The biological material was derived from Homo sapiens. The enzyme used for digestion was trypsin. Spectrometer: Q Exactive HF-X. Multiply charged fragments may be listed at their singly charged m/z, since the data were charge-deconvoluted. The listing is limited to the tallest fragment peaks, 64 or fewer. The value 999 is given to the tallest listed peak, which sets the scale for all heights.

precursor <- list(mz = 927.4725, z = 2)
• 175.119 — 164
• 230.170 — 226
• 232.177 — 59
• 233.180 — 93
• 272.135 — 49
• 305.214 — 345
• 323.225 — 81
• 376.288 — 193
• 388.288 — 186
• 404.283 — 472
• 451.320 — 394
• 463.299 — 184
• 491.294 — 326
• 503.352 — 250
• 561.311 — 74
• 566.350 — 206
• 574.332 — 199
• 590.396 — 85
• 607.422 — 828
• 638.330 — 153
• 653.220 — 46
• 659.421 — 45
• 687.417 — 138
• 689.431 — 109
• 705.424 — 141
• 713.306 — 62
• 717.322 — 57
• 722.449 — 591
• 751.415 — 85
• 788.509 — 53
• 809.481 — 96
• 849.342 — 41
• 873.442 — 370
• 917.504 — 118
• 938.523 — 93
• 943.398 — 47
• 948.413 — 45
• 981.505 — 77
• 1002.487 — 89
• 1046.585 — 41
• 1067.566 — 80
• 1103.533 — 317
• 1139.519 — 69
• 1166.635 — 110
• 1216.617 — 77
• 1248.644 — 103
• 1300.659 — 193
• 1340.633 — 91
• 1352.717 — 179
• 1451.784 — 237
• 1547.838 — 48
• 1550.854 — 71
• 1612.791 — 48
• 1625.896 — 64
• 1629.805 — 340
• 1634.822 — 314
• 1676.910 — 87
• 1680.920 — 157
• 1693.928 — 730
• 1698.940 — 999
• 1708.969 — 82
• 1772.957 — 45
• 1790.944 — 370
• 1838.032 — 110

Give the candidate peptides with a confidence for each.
{"(+304.21)-WM(+15.99)ITEC(+47.98)RDK(+304.21)": "highly likely"}

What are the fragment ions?
451.320 y1 | 566.350 y2 | 722.449 y3 | 873.442 y4 | 1002.487 y5 | 1103.533 y6 | 1216.617 y7 | 491.294 b1 | 638.330 b2 | 751.415 b3 | 981.505 b5 | 705.424 y3-NH3 | 574.332 b2-CH4SO | 687.417 b3-CH4SO | 917.504 b5-CH4SO | 463.299 a1 | 305.214 whole tag